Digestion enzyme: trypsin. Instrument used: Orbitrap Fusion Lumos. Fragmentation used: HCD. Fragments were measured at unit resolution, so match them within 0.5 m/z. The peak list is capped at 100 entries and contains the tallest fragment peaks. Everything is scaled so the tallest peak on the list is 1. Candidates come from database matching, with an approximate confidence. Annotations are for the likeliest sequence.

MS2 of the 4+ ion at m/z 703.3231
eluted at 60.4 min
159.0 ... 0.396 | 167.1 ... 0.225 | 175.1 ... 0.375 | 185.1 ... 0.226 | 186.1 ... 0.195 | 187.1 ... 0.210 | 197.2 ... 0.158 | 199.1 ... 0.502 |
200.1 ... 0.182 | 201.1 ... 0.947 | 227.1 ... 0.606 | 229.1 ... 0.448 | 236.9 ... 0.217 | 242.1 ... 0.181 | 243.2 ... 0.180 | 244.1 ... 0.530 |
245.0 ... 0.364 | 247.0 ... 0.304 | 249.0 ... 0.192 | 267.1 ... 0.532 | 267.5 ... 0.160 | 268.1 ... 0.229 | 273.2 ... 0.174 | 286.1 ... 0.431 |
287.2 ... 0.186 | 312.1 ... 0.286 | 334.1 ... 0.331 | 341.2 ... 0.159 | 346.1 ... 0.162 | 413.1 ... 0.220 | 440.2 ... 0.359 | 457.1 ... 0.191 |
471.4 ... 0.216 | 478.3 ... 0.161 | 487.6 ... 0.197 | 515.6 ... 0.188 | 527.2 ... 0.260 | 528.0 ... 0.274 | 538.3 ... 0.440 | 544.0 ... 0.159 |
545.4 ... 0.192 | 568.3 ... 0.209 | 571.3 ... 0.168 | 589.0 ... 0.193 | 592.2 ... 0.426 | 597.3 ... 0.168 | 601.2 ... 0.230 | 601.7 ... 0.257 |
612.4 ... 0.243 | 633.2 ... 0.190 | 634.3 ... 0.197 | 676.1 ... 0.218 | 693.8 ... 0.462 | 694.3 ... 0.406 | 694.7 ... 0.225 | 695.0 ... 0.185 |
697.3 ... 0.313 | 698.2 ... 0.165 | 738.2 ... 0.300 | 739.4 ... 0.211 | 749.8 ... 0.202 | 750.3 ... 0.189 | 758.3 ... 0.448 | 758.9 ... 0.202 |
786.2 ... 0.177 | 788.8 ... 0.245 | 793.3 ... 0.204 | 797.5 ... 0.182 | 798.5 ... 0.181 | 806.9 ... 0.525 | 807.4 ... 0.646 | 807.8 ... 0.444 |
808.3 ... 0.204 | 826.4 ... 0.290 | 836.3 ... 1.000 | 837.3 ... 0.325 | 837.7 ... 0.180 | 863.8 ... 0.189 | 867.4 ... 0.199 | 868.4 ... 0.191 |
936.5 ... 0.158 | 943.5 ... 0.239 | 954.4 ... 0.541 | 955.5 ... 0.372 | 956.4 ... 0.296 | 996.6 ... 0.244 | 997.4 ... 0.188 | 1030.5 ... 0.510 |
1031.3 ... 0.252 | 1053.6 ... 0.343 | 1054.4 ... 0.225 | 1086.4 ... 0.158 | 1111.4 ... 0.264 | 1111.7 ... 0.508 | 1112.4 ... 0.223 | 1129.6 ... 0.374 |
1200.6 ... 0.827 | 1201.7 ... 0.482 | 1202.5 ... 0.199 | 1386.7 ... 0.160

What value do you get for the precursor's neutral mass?
By the relation M = (m/z − 1.00728) × 4, M is 2809.263 Da.

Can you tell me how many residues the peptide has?
22 residues in total.

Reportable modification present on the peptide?
No reportable modification.

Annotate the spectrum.
159.0 [W immonium], 175.1 [y1], 312.1 [y2], 440.2 [y3], 527.2 [y8++], 538.3 [y12+++], 568.3 [y4], 693.8 [y10++], 697.3 [y5], 698.2 [y5 isotope], 758.3 [y11++], 807.4 [y12++], 826.4 [y6], 863.8 [y13++], 936.5 [y7-H2O], 954.4 [y7], 955.5 [y7 isotope], 1053.6 [y8], 1054.4 [y8 isotope], 1200.6 [y9], 1201.7 [y9 isotope], 1386.7 [y10]

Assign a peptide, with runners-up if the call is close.
* YTFNEDEGELPEWFVQEEKQHR, confident, 99%